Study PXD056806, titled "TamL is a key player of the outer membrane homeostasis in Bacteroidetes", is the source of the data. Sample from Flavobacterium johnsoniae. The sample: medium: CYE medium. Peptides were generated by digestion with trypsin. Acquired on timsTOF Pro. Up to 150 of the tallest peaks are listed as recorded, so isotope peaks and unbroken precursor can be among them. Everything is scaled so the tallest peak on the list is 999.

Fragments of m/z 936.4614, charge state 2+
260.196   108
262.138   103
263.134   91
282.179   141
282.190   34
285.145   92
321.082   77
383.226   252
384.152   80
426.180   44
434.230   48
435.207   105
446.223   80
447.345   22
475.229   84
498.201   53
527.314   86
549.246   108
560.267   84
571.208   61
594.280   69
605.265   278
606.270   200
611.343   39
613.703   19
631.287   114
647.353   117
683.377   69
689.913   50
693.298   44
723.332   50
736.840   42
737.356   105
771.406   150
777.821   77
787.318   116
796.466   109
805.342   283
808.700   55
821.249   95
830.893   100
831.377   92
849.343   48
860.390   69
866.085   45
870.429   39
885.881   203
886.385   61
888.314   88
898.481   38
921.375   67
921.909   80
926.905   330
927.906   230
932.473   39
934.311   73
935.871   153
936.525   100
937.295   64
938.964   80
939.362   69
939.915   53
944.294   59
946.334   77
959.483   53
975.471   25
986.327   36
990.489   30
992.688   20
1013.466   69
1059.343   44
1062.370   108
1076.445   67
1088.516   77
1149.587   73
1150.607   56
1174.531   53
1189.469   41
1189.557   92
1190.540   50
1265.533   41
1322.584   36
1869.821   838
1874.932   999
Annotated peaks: 262.138 -> y2, 282.179 -> b3-18, 383.226 -> b4-18, 446.223 -> y4, 560.267 -> y5, 683.377 -> b7, 723.332 -> y6, 796.466 -> b8, 860.390 -> y7, 1076.445 -> y9, 1149.587 -> b11, 1189.557 -> y10
Assignment: VISTPGQLTDHYNPSDK [90%]
Molecular formula: C81H126N22O29
Calculated mass: 1870.9061 Da
Explained intensity: 13%
Backbone bonds with an ion: 7 of 16
Stretches of unproven order: V1-Q7, T9-D10, P14-S15, D16-K17